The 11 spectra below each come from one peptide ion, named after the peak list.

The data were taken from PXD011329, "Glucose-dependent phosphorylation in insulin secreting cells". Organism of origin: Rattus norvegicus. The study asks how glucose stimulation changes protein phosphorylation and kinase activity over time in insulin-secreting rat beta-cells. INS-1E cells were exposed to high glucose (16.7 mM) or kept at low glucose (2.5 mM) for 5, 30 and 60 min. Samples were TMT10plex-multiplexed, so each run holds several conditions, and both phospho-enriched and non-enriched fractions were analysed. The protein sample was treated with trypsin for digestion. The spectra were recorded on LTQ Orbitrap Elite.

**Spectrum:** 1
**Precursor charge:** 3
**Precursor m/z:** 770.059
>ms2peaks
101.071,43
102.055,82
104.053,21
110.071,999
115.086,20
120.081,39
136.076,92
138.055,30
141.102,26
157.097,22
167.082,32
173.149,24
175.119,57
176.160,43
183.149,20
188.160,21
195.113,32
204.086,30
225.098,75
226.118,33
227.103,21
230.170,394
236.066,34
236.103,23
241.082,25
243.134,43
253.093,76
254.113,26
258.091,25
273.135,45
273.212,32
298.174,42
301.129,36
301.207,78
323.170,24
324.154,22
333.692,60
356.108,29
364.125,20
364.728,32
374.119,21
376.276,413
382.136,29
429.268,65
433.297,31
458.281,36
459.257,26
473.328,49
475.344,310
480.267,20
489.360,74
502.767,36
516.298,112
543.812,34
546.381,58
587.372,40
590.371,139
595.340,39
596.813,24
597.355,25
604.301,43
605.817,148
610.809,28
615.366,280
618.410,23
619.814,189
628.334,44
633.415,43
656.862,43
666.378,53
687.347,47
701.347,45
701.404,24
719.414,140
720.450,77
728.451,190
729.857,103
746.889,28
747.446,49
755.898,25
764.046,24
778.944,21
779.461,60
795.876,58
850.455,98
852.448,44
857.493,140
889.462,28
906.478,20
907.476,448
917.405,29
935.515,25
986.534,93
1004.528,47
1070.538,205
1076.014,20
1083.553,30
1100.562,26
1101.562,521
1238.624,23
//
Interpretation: [+229.1629]-AQSVLEEDHYGMEDVK[+229.1629] (prob. 0.99)
Peak identities:
101.071  immonium Q
102.055  immonium E
104.053  immonium M
110.071  immonium H
136.076  immonium Y
225.098  internal DH-CO
230.170  intact tag
243.134  internal LE
253.093  internal DH
273.135  internal HY-CO
273.212  a1+
301.129  internal HY
301.207  b1+
356.108  internal EED-H2O
364.125  internal EDH-H2O
374.119  internal EED
376.276  y1+
382.136  internal EDH
429.268  b2+
475.344  y2+
516.298  b3+
587.372  a4+
590.371  y3+
597.355  b4-H2O+
604.301  y8++
610.809  b9-H2O++
615.366  b4+
619.814  b9++
701.347  b10++
701.404  y4-H2O+
719.414  y4+
728.451  b5+
729.857  b11++
764.046  parent-H2O+++
850.455  y5+
857.493  b6+
889.462  y6-H2O+
907.476  y6+
917.405  b14++
986.534  b7+
1070.538  y7+
1083.553  b8-H2O+
1101.562  b8+
1238.624  b9+

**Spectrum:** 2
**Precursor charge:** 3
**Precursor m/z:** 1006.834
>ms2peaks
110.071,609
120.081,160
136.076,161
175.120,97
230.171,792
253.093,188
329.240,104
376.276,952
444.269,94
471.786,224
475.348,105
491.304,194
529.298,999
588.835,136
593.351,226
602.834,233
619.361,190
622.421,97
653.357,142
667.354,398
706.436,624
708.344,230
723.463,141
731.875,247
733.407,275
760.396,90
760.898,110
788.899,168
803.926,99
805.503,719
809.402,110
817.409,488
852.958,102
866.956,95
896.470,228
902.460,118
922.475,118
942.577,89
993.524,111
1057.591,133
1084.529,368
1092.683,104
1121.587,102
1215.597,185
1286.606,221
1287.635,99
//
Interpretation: [+229.1629]-VTYLVHDFEEGGGVAMGMYNQDK[+229.1629] (prob. 0.99)
Peak identities:
110.071  immonium H
120.081  immonium F
136.076  immonium Y
230.171  intact tag
253.093  internal HD
329.240  b1+
376.276  y1+
471.786  b6++
491.304  y2+
529.298  b7++
593.351  b3+
602.834  b8++
619.361  y3+
667.354  b9++
706.436  b4+
731.875  b10++
733.407  y4+
788.899  b12++
805.503  b5+
817.409  b13++
896.470  y5+
902.460  b15++
1057.591  b7+
1084.529  y7+
1286.606  y9+

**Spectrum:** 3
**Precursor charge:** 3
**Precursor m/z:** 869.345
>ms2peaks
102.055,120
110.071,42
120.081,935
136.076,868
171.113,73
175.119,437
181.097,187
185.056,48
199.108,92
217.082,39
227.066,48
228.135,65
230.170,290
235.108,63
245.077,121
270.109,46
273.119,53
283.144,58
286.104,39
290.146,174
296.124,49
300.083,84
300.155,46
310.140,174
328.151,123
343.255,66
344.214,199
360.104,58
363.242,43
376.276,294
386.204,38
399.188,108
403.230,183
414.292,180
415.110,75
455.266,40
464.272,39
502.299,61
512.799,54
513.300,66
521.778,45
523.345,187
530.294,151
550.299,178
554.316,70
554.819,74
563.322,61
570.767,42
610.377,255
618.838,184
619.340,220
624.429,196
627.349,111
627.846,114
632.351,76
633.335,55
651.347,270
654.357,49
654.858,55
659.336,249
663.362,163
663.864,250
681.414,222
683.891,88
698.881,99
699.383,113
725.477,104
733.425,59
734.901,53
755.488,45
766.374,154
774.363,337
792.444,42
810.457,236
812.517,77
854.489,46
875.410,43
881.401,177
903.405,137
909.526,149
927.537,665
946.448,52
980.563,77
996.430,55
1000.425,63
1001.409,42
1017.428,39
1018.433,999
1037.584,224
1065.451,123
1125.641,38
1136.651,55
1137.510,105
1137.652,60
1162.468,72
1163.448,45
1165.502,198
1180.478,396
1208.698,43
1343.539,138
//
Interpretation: [+229.1629]-NWEDEDFYDS[+79.9663]DDDTFLDR (prob. 0.99)
Peak identities:
102.055  immonium E
120.081  immonium F
136.076  immonium Y
175.119  y1+
217.082  internal DT
227.066  internal ED-H2O
230.170  intact tag
245.077  internal ED
273.119  y2-NH3+
290.146  y2+
344.214  b1+
360.104  internal DED
386.204  y3-NH3+
403.230  y3+
502.299  a2+
530.294  b2+
550.299  y4+
633.335  y5-H2O+
651.347  y5+
659.336  b3+
766.374  y6+
774.363  b4+
875.410  a5+
881.401  y7+
903.405  b5+
996.430  y8+
1000.425  b6-H2O+
1001.409  b6-NH3+
1018.433  b6+
1065.451  y9-H3PO4+
1137.510  a7+
1165.502  b7+
1180.478  y10-H3PO4+
1343.539  y11-H3PO4+

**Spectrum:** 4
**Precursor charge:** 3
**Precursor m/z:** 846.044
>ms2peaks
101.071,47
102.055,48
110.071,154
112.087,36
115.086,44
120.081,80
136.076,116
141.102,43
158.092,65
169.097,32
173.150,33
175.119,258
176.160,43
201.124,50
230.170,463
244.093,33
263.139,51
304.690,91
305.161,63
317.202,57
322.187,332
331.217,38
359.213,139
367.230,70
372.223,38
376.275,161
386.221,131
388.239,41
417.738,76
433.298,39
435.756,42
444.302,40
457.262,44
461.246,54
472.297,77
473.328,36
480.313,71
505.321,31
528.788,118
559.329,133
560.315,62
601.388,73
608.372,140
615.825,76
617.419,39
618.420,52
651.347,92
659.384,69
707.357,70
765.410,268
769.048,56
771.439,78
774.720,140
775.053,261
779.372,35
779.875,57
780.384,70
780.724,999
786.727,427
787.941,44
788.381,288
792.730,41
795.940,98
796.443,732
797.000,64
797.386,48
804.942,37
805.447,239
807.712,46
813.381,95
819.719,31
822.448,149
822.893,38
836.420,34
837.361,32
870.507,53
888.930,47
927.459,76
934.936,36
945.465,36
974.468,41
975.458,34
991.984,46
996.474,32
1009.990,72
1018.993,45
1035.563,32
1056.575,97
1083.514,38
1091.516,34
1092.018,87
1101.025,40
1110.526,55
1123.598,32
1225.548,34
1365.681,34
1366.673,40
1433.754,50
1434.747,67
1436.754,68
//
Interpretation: [+229.1629]-ELSHS[+79.9663]PPRDNS[+79.9663]FESLEFR (prob. 0.98)
Peak identities:
102.055  immonium E
110.071  immonium H
112.087  immonium R-NH3
120.081  immonium F
158.092  y1-NH3+
175.119  y1+
230.170  intact tag
305.161  y2-NH3+
322.187  y2+
331.217  a1+
359.213  b1+
444.302  a2+
472.297  b2+
559.329  b3+
615.825  b9-H3PO4++
651.347  y5+
765.410  b5-H3PO4+
780.384  y6+
788.381  y13-H3PO4++
813.381  parent-H3PO4+++
927.459  y7+
996.474  y8-H3PO4+
1110.526  y9-H3PO4+
1225.548  y10-H3PO4+

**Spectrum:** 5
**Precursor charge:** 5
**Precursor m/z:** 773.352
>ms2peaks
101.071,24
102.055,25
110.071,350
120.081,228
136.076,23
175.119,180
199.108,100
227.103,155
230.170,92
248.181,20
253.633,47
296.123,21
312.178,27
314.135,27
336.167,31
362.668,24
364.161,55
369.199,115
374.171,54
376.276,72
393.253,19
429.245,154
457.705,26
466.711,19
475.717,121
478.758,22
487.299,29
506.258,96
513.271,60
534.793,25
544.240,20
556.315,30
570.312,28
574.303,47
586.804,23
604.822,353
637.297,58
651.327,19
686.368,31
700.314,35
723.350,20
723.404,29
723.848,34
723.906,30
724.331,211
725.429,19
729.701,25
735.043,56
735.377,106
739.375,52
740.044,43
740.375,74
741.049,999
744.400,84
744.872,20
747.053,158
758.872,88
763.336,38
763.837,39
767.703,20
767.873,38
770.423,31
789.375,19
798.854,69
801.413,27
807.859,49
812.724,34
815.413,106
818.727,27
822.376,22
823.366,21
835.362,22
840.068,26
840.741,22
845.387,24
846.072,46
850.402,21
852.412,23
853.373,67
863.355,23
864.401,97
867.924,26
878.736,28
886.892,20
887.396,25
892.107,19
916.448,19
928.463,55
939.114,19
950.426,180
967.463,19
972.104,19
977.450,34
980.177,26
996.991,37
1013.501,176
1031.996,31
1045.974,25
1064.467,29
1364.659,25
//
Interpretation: [+229.1629]-NNLDRNS[+79.9663]FEGSAIPEHPEFSTFNPESMHGHR (prob. 0.99)
Peak identities:
102.055  immonium E
110.071  immonium H
120.081  immonium F
175.119  y1+
230.170  intact tag
253.633  y4++
296.123  internal PES-H2O
312.178  y2+
314.135  internal PES
362.668  y6++
364.161  internal PEH
369.199  y3+
374.171  internal PEF
466.711  y8-H2O++
475.717  y8++
478.758  b6++
506.258  y4+
513.271  b7-H3PO4++
586.804  b8-H3PO4++
637.297  y5+
651.327  b9-H3PO4++
686.368  b4+
700.314  b9++
723.350  b11-H3PO4++
723.848  b11-H3PO4++ 13C
724.331  y6+
758.872  b12-H3PO4++
763.336  b11-H2O++
763.837  b11-H2O++ 13C
798.854  b12-H2O++
807.859  b12++
815.413  b13-H3PO4++
835.362  y7-H2O+
853.373  y7+
864.401  b13++
886.892  y15++
887.396  y15++ 13C
928.463  b15-H3PO4++
950.426  y8+
977.450  b15++
996.991  b16-H3PO4++
1045.974  b16++
1064.467  y9+

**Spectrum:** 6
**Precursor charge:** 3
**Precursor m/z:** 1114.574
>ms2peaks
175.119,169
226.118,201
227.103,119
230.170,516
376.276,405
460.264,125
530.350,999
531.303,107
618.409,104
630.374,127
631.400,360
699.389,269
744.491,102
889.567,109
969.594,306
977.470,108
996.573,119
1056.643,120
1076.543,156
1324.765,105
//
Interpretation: [+229.1629]-TEAVS[+79.9663]PTVSQLSAVFENSESPGAITPGK[+229.1629] (prob. 0.85)
Peak identities:
226.118  internal PGA
230.170  intact tag
376.276  y1+
460.264  b2+
530.350  y3+
531.303  b3+
630.374  b4+
631.400  y4+
699.389  b5-H3PO4+
744.491  y5+
969.594  y8+
977.470  b7-H2O+
996.573  b8-H3PO4+
1056.643  y9+
1076.543  b8-H2O+
1324.765  b11-H3PO4+

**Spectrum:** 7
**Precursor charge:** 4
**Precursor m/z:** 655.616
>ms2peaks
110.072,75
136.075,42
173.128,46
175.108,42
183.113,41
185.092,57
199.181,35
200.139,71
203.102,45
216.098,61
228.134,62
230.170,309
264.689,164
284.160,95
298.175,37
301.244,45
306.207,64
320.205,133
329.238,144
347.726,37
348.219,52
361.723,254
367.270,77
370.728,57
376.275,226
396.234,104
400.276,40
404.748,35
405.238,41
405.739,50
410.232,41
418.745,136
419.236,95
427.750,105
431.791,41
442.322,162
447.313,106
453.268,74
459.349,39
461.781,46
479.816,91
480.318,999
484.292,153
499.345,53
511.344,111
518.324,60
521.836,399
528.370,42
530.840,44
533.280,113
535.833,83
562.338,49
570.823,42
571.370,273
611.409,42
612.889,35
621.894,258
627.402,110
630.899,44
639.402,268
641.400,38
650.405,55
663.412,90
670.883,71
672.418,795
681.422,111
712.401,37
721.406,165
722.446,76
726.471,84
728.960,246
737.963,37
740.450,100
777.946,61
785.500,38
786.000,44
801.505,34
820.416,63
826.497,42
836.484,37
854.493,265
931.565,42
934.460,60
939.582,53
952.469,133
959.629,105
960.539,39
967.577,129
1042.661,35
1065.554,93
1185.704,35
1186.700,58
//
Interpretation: [+229.1629]-VIS[+79.9663]QTNLITTVT[+79.9663]PEK[+229.1629]K[+229.1629] (prob. 0.99)
Peak identities:
175.108  internal TT-CO
185.092  internal TT-H2O
200.139  internal NL-CO
203.102  internal TT
216.098  internal TN
228.134  internal NL
230.170  intact tag
301.244  a1+
329.238  b1+
367.270  y2++
376.275  y1+
431.791  y3++
442.322  b2+
480.318  y4++
511.344  b3-H3PO4+
521.836  y5-H3PO4++
570.823  y5++
571.370  y6-H3PO4++
621.894  y7-H3PO4++
639.402  b4-H3PO4+
670.883  y7++
672.418  y8-H3PO4++
712.401  y8-H2O++
721.406  y8++
728.960  y9-H3PO4++
740.450  b5-H3PO4+
777.946  y9++
785.500  y10-H3PO4++
786.000  y10-H3PO4++ 13C
820.416  b5-H2O+
854.493  b6-H3PO4+
934.460  b6-H2O+
952.469  b6+
959.629  y4+
967.577  b7-H3PO4+
1042.661  y5-H3PO4+
1065.554  b7+

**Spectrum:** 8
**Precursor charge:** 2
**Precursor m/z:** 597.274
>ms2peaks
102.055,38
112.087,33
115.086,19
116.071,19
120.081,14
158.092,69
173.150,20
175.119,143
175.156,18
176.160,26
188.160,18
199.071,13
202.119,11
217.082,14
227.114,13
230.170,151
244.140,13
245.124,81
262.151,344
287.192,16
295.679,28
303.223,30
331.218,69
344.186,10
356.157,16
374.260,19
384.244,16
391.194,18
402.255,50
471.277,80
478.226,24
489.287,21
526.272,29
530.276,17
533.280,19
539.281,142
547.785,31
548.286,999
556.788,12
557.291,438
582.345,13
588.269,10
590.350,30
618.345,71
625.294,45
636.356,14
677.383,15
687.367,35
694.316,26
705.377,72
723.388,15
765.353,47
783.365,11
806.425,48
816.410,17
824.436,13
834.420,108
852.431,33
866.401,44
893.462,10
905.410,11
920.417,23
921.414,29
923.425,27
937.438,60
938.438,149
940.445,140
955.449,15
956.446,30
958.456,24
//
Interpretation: [+229.1629]-TAS[+79.9663]FSESR (prob. 0.95)
Peak identities:
102.055  immonium E
112.087  immonium R-NH3
120.081  immonium F
158.092  y1-NH3+
175.119  y1+
199.071  internal SE-H2O
217.082  internal SE
230.170  intact tag
244.140  y2-H2O+
245.124  y2-NH3+
262.151  y2+
303.223  a1+
331.218  b1+
374.260  a2+
384.244  b2-H2O+
391.194  y3+
402.255  b2+
471.277  b3-H3PO4+
478.226  y4+
548.286  parent-H3PO4++
588.269  parent-H2O++
618.345  b4-H3PO4+
625.294  y5+
694.316  y6-H3PO4+
705.377  b5-H3PO4+
765.353  y7-H3PO4+
834.420  b6-H3PO4+

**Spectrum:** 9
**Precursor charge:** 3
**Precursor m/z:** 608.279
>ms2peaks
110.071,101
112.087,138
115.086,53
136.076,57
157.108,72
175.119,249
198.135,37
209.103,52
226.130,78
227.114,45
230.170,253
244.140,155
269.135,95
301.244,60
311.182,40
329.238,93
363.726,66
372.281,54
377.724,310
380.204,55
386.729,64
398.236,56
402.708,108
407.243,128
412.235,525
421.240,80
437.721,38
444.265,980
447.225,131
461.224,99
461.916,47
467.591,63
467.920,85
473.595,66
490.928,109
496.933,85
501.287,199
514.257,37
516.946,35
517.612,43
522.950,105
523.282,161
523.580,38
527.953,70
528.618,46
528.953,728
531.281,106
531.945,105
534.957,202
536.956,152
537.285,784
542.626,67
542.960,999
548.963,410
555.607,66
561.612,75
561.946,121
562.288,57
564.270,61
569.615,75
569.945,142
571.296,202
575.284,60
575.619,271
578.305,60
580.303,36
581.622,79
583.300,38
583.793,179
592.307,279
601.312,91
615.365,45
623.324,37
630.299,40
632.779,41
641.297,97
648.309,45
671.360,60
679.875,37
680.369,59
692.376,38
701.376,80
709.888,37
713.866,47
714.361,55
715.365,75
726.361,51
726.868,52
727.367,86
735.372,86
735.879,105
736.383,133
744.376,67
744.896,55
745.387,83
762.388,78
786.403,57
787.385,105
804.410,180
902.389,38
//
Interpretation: [+229.1629]-VDGPRS[+79.9663]PSYGRS[+79.9663]R (prob. 0.95)
Peak identities:
112.087  immonium R-NH3
136.076  immonium Y
157.108  y1-H2O+
175.119  y1+
230.170  intact tag
244.140  y2-H3PO4+
301.244  a1+
311.182  internal GPR
329.238  b1+
377.724  b5++
402.708  y7-H3PO4++
412.235  b6-H3PO4++
444.265  b2+
461.224  b6++
501.287  b3+
575.619  parent-H3PO4+++
641.297  y11-H3PO4++
692.376  b11-H3PO4++
804.410  y7-H3PO4+
902.389  y7+

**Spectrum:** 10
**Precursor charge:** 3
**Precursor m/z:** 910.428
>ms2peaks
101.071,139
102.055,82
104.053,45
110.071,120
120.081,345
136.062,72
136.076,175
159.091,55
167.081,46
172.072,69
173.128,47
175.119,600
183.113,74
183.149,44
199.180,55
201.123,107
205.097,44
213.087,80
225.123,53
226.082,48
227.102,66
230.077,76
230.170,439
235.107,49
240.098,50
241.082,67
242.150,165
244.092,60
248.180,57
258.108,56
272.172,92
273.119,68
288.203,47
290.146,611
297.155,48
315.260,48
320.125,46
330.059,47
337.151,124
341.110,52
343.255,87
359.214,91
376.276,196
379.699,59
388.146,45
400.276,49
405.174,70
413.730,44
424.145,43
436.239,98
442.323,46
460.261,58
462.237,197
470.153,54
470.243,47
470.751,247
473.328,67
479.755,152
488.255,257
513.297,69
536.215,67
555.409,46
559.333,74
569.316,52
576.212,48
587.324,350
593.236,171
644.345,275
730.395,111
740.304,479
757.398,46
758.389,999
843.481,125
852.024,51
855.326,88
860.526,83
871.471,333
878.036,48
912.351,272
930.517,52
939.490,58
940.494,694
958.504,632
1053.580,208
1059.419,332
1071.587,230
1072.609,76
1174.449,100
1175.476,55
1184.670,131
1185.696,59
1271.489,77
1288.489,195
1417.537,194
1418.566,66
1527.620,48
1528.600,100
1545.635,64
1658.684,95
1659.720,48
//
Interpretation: [+229.1629]-EEVGNISILQENDFGDFGMDDR (prob. 0.99)
Peak identities:
101.071  immonium Q
102.055  immonium E
104.053  immonium M
120.081  immonium F
172.072  internal GN
173.128  internal IS-CO
175.119  y1+
183.113  internal IS-H2O
201.123  internal IS
205.097  internal FG
226.082  internal EN-H2O
230.077  internal ND
230.170  intact tag
240.098  internal QE-H2O
242.150  internal LQ
244.092  internal EN
258.108  internal QE
273.119  y2-NH3+
290.146  y2+
320.125  internal DFG
359.214  b1+
388.146  y3-NH3+
405.174  y3+
460.261  a2+
470.243  b2-H2O+
488.255  b2+
536.215  y4+
559.333  a3+
569.316  b3-H2O+
576.212  y5-NH3+
587.324  b3+
593.236  y5+
644.345  b4+
730.395  a5+
740.304  y6+
758.389  b5+
843.481  a6+
855.326  y7+
871.471  b6+
912.351  y8+
940.494  b7-H2O+
958.504  b7+
1053.580  b8-H2O+
1059.419  y9+
1071.587  b8+
1174.449  y10+
1184.670  b9+
1288.489  y11+
1417.537  y12+
1658.684  y14+

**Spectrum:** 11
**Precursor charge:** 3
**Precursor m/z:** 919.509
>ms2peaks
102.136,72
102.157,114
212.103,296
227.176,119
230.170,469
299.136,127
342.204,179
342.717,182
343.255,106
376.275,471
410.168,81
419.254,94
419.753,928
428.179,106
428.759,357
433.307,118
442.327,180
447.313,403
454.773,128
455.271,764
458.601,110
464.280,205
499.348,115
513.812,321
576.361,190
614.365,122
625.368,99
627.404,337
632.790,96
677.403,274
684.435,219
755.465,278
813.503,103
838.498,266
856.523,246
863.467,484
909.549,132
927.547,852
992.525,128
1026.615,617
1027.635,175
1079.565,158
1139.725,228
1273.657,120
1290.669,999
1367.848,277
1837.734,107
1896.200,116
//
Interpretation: [+229.1629]-LVGQGATAVLLDVPNSEGETEAK[+229.1629] (prob. 0.99)
Peak identities:
212.103  internal PN
227.176  internal LL
230.170  intact tag
299.136  internal PNS
342.204  internal LLD
343.255  b1+
376.275  y1+
428.179  internal PNSE
442.327  b2+
447.313  y2+
499.348  b3+
576.361  y3+
627.404  b4+
677.403  y4+
684.435  b5+
755.465  b6+
838.498  b7-H2O+
856.523  b7+
863.467  y6+
909.549  b8-H2O+
927.547  b8+
992.525  y7+
1026.615  b9+